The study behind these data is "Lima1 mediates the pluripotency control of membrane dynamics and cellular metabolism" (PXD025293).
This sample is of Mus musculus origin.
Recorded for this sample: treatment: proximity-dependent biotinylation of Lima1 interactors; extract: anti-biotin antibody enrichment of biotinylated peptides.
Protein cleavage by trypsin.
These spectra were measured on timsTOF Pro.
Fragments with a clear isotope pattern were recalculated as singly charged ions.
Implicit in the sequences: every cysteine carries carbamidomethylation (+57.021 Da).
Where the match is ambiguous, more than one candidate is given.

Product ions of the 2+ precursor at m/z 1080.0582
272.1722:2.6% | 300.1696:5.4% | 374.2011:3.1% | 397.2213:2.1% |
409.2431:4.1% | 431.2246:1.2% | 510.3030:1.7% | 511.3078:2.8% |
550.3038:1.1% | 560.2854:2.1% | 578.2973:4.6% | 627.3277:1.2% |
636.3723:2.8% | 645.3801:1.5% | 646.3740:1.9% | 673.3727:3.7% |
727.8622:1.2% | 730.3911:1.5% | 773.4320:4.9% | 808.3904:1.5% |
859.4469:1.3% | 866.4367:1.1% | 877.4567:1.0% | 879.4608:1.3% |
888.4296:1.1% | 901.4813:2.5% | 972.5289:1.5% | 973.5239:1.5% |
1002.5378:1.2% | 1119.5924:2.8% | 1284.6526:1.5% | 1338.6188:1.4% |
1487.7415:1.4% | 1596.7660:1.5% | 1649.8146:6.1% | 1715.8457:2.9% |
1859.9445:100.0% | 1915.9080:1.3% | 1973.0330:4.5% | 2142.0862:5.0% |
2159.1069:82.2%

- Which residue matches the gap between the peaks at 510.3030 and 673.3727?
  Delta = 163.0697; match: tyrosine (Y) (residue mass 163.0633).

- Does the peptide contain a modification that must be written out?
  None to report.

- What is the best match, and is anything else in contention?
  WLPLYGFYFAQHGGIYVK
Match confidence: 99%
Could also be: none close

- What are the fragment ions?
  {"409.2431": "y3+", "636.3723": "y6+", "773.4320": "y7+", "901.4813": "y8+", "972.5289": "y9+", "1119.5924": "y10+", "1649.8146": "y14+", "1859.9445": "y16+", "1973.0330": "y17+", "300.1696": "b2+", "397.2213": "b3+", "510.3030": "b4+", "673.3727": "b5+", "730.3911": "b6+", "877.4567": "b7+", "859.4469": "b7-H2O+", "272.1722": "a2+", "2159.1069": "prec+", "431.2246": "int(PLYG)", "578.2973": "int(PLYGF)", "973.5239": "y9+ 13C"}

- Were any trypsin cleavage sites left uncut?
  Zero missed sites.

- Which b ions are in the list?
  b2, b3, b4, b5, b6 and b7.